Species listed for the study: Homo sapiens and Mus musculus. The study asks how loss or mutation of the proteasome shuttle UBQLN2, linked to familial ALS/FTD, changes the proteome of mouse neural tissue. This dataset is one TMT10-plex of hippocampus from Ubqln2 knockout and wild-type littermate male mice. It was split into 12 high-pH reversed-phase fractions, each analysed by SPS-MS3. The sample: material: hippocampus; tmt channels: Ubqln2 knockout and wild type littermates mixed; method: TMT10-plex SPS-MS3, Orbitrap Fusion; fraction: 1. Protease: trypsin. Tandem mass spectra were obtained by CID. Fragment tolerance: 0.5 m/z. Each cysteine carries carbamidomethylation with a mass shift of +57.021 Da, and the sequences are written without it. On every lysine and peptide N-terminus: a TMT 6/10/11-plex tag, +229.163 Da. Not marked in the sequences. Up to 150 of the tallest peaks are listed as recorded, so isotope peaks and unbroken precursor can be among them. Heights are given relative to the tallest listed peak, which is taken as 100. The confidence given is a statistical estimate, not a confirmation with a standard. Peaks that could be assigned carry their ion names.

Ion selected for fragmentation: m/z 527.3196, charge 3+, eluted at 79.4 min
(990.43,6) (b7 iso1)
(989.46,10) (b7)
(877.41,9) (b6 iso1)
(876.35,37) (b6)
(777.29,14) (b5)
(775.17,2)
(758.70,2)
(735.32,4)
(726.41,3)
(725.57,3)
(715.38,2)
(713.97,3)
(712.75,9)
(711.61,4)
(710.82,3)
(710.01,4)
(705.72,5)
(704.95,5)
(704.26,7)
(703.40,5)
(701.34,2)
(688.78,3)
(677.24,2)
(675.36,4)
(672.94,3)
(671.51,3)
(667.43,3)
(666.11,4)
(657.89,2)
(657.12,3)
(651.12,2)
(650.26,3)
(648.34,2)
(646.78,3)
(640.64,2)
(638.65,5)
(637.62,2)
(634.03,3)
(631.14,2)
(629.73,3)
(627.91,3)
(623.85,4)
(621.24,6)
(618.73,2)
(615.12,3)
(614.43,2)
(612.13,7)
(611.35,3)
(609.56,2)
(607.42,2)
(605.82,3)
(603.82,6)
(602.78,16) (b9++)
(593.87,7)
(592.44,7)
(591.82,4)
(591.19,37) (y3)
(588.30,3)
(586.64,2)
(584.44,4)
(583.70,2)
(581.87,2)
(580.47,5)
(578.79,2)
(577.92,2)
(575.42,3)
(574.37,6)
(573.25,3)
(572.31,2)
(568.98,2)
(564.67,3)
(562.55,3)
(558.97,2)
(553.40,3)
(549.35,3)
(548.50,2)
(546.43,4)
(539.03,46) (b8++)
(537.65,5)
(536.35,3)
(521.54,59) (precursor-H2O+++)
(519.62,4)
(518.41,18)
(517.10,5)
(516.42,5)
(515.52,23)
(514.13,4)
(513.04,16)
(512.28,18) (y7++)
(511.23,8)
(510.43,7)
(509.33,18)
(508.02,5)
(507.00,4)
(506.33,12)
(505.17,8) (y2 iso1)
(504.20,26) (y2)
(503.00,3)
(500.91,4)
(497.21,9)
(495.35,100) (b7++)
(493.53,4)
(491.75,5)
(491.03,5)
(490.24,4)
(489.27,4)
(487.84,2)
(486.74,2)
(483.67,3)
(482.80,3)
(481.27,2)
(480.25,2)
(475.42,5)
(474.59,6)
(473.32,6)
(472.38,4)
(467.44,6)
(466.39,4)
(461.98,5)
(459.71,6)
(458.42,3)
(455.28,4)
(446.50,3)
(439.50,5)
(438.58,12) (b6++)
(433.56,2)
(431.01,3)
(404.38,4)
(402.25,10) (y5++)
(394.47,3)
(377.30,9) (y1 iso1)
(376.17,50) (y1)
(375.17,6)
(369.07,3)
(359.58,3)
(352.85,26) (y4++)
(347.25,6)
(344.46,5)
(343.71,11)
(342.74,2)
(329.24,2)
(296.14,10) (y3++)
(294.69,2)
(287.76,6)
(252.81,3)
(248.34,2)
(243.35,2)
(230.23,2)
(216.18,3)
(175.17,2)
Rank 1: VLDGYVISQK
Confidence: confident
Modified residues: only the fixed ones
Calculated monoisotopic mass: 1578.9387 Da
Error: -1.1 ppm
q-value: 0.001
Stretches of unproven order: V1-D3, G4-Y5